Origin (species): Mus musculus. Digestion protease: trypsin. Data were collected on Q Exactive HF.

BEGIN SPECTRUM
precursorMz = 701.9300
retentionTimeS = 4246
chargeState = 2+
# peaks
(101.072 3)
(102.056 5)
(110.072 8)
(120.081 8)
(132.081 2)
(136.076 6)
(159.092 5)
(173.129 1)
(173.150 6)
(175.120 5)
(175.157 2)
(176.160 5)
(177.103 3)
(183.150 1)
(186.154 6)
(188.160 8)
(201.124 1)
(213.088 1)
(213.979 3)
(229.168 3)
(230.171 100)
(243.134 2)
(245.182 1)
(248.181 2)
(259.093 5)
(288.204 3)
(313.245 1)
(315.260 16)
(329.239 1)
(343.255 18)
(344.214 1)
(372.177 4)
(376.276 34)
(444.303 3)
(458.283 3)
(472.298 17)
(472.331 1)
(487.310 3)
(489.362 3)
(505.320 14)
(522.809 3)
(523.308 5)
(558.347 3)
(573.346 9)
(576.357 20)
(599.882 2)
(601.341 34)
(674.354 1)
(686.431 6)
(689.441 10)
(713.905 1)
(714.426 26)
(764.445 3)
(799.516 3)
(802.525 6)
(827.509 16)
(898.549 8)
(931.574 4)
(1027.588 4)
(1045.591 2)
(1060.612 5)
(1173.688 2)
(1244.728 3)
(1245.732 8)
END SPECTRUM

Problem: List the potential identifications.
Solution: [TMT6plex]-IEELLAEK[TMT6plex]
Confidence: good, 90%

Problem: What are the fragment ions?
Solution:
immonium E: 102.056
whole tag: 230.171
EL internal: 243.134
EE internal: 259.093
a1: 315.260
b1: 343.255
EEL internal: 372.177
y1: 376.276
a2: 444.303
b2: 472.298
y2-H2O: 487.310
y2: 505.320
y3-H2O: 558.347
a3: 573.346
y3: 576.357
b3: 601.341
a4: 686.431
y4: 689.441
b4: 714.426
a5: 799.516
y5: 802.525
b5: 827.509
b6: 898.549
y6: 931.574
b7: 1027.588
y7: 1060.612

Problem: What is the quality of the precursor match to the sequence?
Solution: The theoretical m/z is 701.9315, which gives an error of -2.2 ppm.